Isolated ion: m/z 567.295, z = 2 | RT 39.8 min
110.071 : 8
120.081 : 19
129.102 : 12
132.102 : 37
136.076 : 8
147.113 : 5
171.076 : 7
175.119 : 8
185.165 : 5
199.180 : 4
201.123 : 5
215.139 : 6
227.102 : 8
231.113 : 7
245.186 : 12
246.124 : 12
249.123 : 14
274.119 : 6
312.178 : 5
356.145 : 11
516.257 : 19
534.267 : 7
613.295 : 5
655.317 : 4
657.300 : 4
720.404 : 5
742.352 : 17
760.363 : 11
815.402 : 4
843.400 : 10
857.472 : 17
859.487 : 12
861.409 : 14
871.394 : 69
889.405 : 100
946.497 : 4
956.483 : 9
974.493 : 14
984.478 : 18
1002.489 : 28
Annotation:
m/z 889.405: b7
m/z 871.394: b7-H2O
m/z 132.102: y1
m/z 1002.489: b8
m/z 516.257: b4-H2O
m/z 120.081: immonium F
m/z 984.478: b8-H2O
m/z 742.352: b6-H2O
m/z 857.472: y7
m/z 974.493: a8
m/z 249.123: a2
m/z 861.409: a7
m/z 245.186: y2
m/z 356.145: int PEE
m/z 760.363: b6
m/z 227.102: int PE
m/z 534.267: b4
Best hit: EFTRPEEII
Est. probability: 0.99
PTMs: none
Monoisotopic mass: 1132.5764 Da
From protein: Fibulin-1 (FBLN1, P23142)
Protein's organism: Homo sapiens
Neutral mass: 1132.575 Da
Termini: one end was not made by the enzyme
Residues whose order the peaks leave open: E1-F2, T3-R4, P5-E6

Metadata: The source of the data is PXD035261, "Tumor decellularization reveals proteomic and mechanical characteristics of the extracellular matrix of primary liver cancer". The biological source of the sample is Homo sapiens. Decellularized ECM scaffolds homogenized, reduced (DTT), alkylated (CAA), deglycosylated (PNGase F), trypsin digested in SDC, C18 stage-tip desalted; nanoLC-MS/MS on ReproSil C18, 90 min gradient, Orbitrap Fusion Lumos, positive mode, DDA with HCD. Enzyme used for proteolysis: trypsin. The instrument was Orbitrap Fusion Lumos, and the fragmentation method was HCD.